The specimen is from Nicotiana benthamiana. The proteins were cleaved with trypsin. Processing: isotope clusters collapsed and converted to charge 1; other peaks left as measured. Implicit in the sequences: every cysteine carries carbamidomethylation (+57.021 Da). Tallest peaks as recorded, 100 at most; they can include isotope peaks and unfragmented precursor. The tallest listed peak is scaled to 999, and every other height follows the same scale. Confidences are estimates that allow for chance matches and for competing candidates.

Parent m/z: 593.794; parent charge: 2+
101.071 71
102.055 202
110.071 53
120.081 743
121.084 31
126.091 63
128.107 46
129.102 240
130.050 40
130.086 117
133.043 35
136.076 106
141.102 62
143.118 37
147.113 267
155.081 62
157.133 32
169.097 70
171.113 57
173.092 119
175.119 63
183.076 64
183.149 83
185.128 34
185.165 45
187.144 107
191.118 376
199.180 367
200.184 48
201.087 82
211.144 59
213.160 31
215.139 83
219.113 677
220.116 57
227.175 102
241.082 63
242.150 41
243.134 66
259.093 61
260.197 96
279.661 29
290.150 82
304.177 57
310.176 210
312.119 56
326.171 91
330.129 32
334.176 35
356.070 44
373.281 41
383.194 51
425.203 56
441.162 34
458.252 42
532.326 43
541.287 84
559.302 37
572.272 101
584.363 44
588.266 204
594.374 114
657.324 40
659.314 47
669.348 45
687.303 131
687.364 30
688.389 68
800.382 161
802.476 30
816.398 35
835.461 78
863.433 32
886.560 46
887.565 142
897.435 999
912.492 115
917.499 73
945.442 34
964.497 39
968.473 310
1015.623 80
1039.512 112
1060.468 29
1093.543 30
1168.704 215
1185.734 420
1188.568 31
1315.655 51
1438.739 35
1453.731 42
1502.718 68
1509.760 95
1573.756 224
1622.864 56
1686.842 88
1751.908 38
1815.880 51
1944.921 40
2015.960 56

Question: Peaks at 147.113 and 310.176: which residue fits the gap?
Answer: Here the gap is 163.063, a match for tyrosine (Y) with its residue mass of 163.063.

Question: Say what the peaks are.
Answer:
897.435  y7+
120.081  imm. F
219.113  b2+
191.118  a2+
968.473  y8+
147.113  y1+
129.102  y1-H2O+
310.176  y2+
588.266  internal PLDFD
800.382  y6+
687.303  y5+
130.086  y1-NH3+
1039.512  y9+
136.076  imm. Y
572.272  y4+
326.171  internal PLD
183.149  internal PL-CO
290.150  b3+
169.097  internal AP
141.102  internal AP-CO
211.144  internal PL
220.116  b2+ iso1
425.203  y3+
121.084  imm. F iso1

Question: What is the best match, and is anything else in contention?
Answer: FAAPLDFDYK, probability 0.99

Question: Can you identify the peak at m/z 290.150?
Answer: m/z 290.150 is labelled b3+, which refers to the first 3 residues (FAA), charge 1+.

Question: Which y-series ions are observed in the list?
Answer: y1, y2, y3, y4, y5, y6, y7, y8 and y9.

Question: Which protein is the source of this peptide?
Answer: G patch domain-containing protein 1 (LOC104216308, A0A1U7VE39, Nicotiana sylvestris), residues 382 to 391 (other genes whose proteins hold it: 1).